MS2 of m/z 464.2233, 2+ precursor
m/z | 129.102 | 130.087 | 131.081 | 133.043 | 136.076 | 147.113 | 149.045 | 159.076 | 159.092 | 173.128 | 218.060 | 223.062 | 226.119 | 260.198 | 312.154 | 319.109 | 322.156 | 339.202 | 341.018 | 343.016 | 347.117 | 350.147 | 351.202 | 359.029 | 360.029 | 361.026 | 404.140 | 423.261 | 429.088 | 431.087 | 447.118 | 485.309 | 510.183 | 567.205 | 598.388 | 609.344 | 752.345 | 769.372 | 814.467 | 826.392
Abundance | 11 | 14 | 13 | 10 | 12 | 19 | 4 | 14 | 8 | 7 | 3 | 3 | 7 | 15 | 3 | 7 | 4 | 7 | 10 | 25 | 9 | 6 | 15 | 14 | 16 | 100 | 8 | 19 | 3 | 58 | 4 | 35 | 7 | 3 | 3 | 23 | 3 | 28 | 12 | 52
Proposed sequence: TGC[Carbamidomethyl]WYLK
Probability: 0.99
Also possible: -
Precursor mass error: +0.0 ppm
Intensity explained: 43%
Bonds covered: 6 of 6
Protein's organism: Trichoplusia ni
Stretches of unproven order: none
Assigned peaks:
y6: 826.392
y5: 769.372
y4: 609.344
y1: 147.113
y3: 423.261
y2: 260.198
b2: 159.076
y1-NH3: 130.087
a2: 131.081
Imm-Y: 136.076
y1-H2O: 129.102
Imm-C(cam): 133.043
Imm-W: 159.092
internal GC[Carbamidomethyl]W: 404.140
b3: 319.109
internal C[Carbamidomethyl]WY: 510.183
y5-NH3: 752.345
internal GC[Carbamidomethyl]WY: 567.205

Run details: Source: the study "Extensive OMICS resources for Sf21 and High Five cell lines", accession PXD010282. The study's record names Spodoptera frugiperda and Trichoplusia ni. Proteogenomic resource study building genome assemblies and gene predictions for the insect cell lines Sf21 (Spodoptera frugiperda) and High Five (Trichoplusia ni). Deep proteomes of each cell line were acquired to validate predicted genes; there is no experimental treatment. Experimental condition: strain: High Five; material: cells; extract: tryptic peptides, high pH reversed-phase prefractionated; method: MaxQuant Andromeda peak list, HCD FTMS. The sample was digested using trypsin. Fragments with a clear isotope pattern were recalculated as singly charged ions.